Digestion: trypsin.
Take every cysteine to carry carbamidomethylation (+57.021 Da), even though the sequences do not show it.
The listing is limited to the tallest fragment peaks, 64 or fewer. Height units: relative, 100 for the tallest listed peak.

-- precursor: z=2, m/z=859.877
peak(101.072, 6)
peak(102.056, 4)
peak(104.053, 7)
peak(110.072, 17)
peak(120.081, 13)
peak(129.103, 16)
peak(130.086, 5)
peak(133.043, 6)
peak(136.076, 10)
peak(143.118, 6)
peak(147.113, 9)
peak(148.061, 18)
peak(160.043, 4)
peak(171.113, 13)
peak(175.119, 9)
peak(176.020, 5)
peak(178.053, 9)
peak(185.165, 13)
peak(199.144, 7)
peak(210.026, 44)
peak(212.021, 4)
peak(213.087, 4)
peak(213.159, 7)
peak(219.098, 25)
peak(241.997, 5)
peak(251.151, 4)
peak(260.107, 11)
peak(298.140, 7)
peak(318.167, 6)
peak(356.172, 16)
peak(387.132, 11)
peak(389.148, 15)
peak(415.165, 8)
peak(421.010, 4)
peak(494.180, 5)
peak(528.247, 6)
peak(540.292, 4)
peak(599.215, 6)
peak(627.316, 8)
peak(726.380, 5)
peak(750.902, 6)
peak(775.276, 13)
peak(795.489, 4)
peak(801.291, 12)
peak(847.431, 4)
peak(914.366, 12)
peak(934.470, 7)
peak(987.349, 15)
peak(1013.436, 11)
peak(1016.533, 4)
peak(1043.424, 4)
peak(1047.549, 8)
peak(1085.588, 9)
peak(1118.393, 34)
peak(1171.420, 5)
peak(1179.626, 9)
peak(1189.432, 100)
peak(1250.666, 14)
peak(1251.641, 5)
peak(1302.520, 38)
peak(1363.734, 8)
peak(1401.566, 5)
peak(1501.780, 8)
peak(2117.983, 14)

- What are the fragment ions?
  102.056 imm(E) | 104.053 imm(M) | 133.043 imm(C(cam)) | 143.118 internal VA-CO | 148.061 y1 | 171.113 internal VA | 185.165 internal IV-CO | 199.144 internal VV | 213.087 internal PD | 213.159 internal IV | 219.098 y2 | 260.107 b2 | 318.167 y3 | 387.132 internal CEP | 389.148 b3 | 415.165 internal PDMA | 528.247 internal PDMAI | 599.215 internal PECPD | 627.316 internal PDMAIV | 775.276 b6 | 847.431 y8 | 987.349 b8 | 1118.393 b9 | 1171.420 b10-H2O | 1189.432 b10 | 1302.520 b11

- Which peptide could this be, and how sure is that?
  VCEPECPDMAIVVAE
P(correct): 99%
Could also be: n/a

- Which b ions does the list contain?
  b2, b3, b6, b8, b9, b10 and b11.